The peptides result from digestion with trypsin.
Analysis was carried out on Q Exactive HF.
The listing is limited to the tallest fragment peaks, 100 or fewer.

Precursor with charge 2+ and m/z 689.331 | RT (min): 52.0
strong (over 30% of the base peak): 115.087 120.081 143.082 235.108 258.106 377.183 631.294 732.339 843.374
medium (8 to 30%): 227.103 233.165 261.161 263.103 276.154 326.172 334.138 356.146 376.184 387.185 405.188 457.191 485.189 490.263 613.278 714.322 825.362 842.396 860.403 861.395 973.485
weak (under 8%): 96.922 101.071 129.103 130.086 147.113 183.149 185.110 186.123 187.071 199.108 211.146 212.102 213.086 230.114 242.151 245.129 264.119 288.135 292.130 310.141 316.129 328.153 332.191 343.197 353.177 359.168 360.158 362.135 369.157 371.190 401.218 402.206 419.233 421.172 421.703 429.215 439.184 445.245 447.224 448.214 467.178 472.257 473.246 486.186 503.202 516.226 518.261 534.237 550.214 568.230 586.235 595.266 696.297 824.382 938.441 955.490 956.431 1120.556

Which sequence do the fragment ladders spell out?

The neutral mass is 1376.647 Da for the 2+ precursor at m/z 689.331.

y ions: C-terminus first, starting mass water plus a proton (19.018):
y1 147.113: +128.095 = K
y2 276.154: +129.041 = E
y4 534.237: +258.083 = maybe E + E
y5 631.294: +97.057 = P
y6 732.339: +101.045 = T
y7 860.403: +128.064 = Q
y8 973.485: +113.082 = L/I
y9 1120.556: +147.071 = F
Difference between MH+ and the last y ion: 257.10 = a gap that may be A + W, or C(+57.02) + P, or E + Q (this step gives no order)

Series: b; read from: N-terminus; start: a proton (1.007):
b2 143.082: +142.075 = maybe A + A
b3 258.106: +115.024 = D
b5 518.261: +260.155 = a gap that may be F + L/I (this step gives no order)

That gives <142.075>DFLQTP<258.083>EK; these steps do not settle the rest. I and L are not distinguished.

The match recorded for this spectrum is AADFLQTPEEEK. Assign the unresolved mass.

The gap of 142.075 is AA, calculated 142.074.
The gap of 258.083 is EE, calculated 258.085.
Its calculated mass is 1376.646 Da, and the precursor gives 1376.647.

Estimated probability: 0.99
Assignments: 147.113 [y1]; 276.154 [y2]; 534.237 [y4]; 631.294 [y5]; 732.339 [y6]; 860.403 [y7]; 973.485 [y8]; 1120.556 [y9]; 143.082 [b2]; 258.106 [b3]; 518.261 [b5]; 129.103 [y1-H2O]; 130.086 [y1-NH3]; 387.185 [y3-H2O]; 516.226 [y4-H2O]; 613.278 [y5-H2O]; 714.322 [y6-H2O]; 842.396 [y7-H2O]; 843.374 [y7-NH3]; 421.703 [y7-H2O++]; 955.490 [y8-H2O]; 956.431 [b9-NH3]; 115.087 [a2]; 230.114 [a3]; 490.263 [a5]; 187.071 [internal AD]; 199.108 [internal TP]; 227.103 [internal PE]; 233.165 [internal FL-CO]; 235.108 [internal DF-CO]; 242.151 [internal LQ]; 261.161 [internal FL]; 263.103 [internal DF]; 310.141 [internal TPE-H2O]; 328.153 [internal TPE]; 334.138 [internal ADF]; 343.197 [internal LQT]; 356.146 [internal PEE]; 376.184 [internal DFL]; 447.224 [internal ADFL]; 457.191 [internal TPEE]; 485.189 [internal PEEE]; 101.071 [Q immonium]; 120.081 [F immonium]